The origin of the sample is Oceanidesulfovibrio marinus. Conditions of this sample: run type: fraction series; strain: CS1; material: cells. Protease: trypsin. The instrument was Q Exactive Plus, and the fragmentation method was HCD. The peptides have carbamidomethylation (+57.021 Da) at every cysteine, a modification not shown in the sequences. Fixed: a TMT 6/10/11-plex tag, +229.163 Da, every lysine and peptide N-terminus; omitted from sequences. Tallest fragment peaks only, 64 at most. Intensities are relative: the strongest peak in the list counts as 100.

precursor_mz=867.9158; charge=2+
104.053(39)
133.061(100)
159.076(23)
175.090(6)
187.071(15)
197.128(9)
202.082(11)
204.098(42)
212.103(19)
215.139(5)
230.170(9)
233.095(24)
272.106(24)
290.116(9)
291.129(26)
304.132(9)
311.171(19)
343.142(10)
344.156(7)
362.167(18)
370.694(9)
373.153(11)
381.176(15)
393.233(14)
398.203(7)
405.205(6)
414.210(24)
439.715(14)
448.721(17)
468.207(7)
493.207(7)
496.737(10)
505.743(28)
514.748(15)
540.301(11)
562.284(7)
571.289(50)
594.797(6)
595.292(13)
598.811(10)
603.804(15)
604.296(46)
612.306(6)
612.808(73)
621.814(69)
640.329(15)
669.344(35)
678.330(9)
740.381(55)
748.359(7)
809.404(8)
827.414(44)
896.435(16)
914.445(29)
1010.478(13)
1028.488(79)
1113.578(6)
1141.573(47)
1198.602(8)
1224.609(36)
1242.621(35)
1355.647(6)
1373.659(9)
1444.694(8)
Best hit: YFEASSNLTMASAN 0.99
Modifications: only the fixed ones
Theoretical neutral mass: 1733.8133 Da
Error: +2.1 ppm
Explained intensity: 60%
Bond coverage: 13 of 13
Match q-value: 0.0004
Precursor neutral mass: 1733.817 Da
Termini: one end was not made by the enzyme
Residues the ladder does not order: none
Fragment ions: y1 133.06 | b7 1028.49 | b4 740.38 | b8 1141.57 | b5 827.41 | y2 204.10 | imm. M 104.05 | b9-H2O 1224.61 | b9 1242.62 | b3 669.34 | b6 914.45 | y3 291.13 | internal-MAS-H2O 272.11 | internal-TM 233.10 | internal-AS 159.08 | y4 362.17 | b6-H2O 896.44 | y2-NH3 187.07 | b1 393.23 | b7-H2O 1010.48 | b2 540.30 | internal-SN 202.08 | b10 1373.66 | internal-LT-H2O 197.13 | internal-MAS 290.12 | whole tag 230.17 | internal-TMA 304.13 | b11 1444.69 | b5-H2O 809.40 | y5 493.21 | y4-H2O 344.16 | a8 1113.58 | b10-H2O 1355.65 | internal-LT 215.14